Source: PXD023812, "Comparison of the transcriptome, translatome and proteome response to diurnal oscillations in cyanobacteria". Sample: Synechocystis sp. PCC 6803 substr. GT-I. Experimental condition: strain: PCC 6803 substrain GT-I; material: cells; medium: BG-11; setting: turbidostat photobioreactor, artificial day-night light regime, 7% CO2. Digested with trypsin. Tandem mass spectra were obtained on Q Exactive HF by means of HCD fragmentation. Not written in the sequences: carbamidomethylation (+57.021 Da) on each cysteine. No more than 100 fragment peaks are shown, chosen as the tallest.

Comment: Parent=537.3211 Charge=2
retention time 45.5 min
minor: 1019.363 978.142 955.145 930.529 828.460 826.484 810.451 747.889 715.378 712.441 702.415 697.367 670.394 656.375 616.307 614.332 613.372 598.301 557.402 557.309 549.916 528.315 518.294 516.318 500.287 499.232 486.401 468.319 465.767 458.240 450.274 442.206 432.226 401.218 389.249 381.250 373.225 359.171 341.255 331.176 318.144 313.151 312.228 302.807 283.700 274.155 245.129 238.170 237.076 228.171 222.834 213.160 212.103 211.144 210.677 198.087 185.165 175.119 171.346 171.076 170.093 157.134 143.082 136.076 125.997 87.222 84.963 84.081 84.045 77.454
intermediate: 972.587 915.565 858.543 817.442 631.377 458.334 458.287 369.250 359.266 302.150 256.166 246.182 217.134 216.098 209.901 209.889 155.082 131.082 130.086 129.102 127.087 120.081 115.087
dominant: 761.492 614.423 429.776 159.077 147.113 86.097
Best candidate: TGGPFGVVIVK, firm, 99%
Modified residues: none
Molecular formula: C51H84N12O13
Calculated monoisotopic mass: 1072.6281 Da
Intensity explained: 80%
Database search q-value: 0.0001
Protein match: Sll0051 protein (sll0051, Q55162)
Organism: Synechocystis sp.
Measured neutral mass: 1072.628 Da
Residues the ladder does not order: none
Peak annotations:
Imm-K-NH3: 84.081
Imm-L/I: 86.097
Imm-F: 120.081
internal GP-CO: 127.087
y1-H2O: 129.102
y1-NH3: 130.086
a2: 131.082
y1: 147.113
internal GP: 155.082
b2: 159.077
internal VI-CO: 185.165
b3-H2O: 198.087
internal GGP: 212.103
internal VI: 213.160
b3: 216.098
internal PF-CO: 217.134
y2-H2O: 228.171
internal PF: 245.129
y2: 246.182
internal GVV: 256.166
internal GPF: 302.150
internal VVI: 312.228
b4: 313.151
y3-H2O: 341.255
internal GGPF: 359.171
y3: 359.266
internal GVVI: 369.250
y7²⁺: 381.250
internal PFGV: 401.218
y8²⁺: 429.776
b5-H2O: 442.206
y9²⁺: 458.287
y4: 458.334
b6-H2O: 499.232
internal PFGVV: 500.287
parent-H2O²⁺: 528.315
y5: 557.402
b7-H2O: 598.301
internal PFGVVI: 613.372
y6: 614.423
b7: 616.307
b8-H2O: 697.367
b8: 715.378
y7: 761.492
b9-H2O: 810.451
b9: 828.460
y8: 858.543
y9: 915.565
y10: 972.587